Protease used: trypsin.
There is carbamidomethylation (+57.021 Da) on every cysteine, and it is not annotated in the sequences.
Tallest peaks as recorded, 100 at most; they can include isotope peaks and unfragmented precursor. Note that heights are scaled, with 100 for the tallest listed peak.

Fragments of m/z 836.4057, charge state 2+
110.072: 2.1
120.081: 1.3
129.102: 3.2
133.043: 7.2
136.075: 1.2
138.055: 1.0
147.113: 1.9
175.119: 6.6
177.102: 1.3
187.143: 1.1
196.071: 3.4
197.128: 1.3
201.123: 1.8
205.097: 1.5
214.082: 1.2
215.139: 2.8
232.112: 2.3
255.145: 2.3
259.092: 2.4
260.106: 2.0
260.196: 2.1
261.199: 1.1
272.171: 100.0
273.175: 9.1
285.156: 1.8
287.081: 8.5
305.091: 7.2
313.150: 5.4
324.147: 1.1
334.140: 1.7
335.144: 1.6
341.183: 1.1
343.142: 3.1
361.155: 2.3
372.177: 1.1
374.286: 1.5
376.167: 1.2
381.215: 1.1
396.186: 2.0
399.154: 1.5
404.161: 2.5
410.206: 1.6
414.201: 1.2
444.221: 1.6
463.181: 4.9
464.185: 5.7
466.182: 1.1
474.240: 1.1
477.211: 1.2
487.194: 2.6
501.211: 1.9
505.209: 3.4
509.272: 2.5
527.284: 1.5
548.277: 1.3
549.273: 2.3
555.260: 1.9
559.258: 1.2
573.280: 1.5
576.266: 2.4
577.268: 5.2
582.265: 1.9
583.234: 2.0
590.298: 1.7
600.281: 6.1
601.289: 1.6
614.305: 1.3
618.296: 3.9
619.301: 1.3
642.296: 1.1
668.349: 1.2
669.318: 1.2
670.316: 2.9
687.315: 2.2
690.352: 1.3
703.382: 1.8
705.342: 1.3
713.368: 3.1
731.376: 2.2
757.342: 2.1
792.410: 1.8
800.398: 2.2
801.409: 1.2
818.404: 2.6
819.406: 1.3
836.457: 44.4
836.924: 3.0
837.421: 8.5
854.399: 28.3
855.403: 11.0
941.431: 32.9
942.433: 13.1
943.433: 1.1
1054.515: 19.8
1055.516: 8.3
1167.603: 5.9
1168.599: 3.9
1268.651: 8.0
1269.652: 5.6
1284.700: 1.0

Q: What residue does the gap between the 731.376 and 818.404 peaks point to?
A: The gap equals 87.028 and corresponds to serine (S), which has a residue mass of 87.032.

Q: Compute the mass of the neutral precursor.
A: Neutral mass: 1670.797 Da; formula: (m/z − 1.00728) × 2.

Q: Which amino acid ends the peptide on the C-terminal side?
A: Arginine, R.

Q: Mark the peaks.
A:
mz,ion
133.043,imm(C(cam))
175.119,y1
187.143,internal-TL-CO
197.128,internal-TL-H2O
201.123,internal-VT
215.139,internal-TL
232.112,internal-CV-CO
255.145,y2-NH3
260.106,internal-CV
272.171,y2
273.175,y2 isotope
287.081,b3-H2O
305.091,b3
343.142,internal-CVT-H2O
361.155,internal-CVT
376.167,a4
399.154,internal-PEGD
404.161,b4
444.221,y4
474.240,internal-CVTL
477.211,a5
487.194,b5-H2O
505.209,b5
583.234,internal-PSPEGD
590.298,a6
600.281,b6-H2O
601.289,b6-H2O isotope
618.296,b6
619.301,b6 isotope
670.316,y6
703.382,a7
713.368,b7-H2O
731.376,b7
757.342,y7
800.398,b8-H2O
818.404,b8
819.406,b8 isotope
854.399,y8
855.403,y8 isotope
941.431,y9
942.433,y9 isotope
943.433,y9 2nd isotope
1054.515,y10
1055.516,y10 isotope
1167.603,y11
1168.599,y11 isotope
1268.651,y12
1269.652,y12 isotope

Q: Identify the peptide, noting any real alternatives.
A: GSCVTLLSPSPEGDPR [confident, 99%]

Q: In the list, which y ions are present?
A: y1, y2, y4, y6, y7, y8, y9, y10, y11 and y12.

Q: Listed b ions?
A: b3, b4, b5, b6, b7 and b8.

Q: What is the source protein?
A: Endoglin (Eng, Q63961), residues 514 to 529.